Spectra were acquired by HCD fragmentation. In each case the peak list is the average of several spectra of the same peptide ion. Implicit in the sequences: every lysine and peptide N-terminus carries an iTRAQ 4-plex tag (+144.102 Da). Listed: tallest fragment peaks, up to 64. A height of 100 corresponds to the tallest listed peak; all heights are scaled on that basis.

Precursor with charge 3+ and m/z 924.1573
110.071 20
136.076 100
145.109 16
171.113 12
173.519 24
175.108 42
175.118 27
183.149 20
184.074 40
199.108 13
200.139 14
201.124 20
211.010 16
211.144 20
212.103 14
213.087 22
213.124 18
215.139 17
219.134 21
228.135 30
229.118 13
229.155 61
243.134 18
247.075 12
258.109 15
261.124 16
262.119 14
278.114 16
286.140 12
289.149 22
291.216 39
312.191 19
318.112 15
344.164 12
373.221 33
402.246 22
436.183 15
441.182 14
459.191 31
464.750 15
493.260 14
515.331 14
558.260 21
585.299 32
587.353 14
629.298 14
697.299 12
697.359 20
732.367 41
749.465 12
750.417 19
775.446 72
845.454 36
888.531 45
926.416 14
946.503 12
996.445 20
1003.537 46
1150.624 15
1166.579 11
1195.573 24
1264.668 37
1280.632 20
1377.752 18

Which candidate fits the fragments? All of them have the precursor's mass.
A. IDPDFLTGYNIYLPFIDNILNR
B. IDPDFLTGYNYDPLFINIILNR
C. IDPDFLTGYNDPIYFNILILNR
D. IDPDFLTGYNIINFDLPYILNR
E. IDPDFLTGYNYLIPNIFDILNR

Select D (IDPDFLTGYNIINFDLPYILNR). Compare the matched b and y ions: 12 for A, 11 for B, 11 for C, 15 for D and 11 for E.

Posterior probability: 0.99
What each peak is: {"175.118": "y1", "402.246": "y3", "515.331": "y4", "775.446": "y6", "888.531": "y7", "1150.624": "y9", "1264.668": "y10", "1377.752": "y11", "373.221": "b2", "585.299": "b4", "732.367": "b5", "845.454": "b6", "946.503": "b7", "1166.579": "b9", "1280.632": "b10", "436.183": "internal TGYN", "136.076": "immonium Y", "145.109": "tag ion"}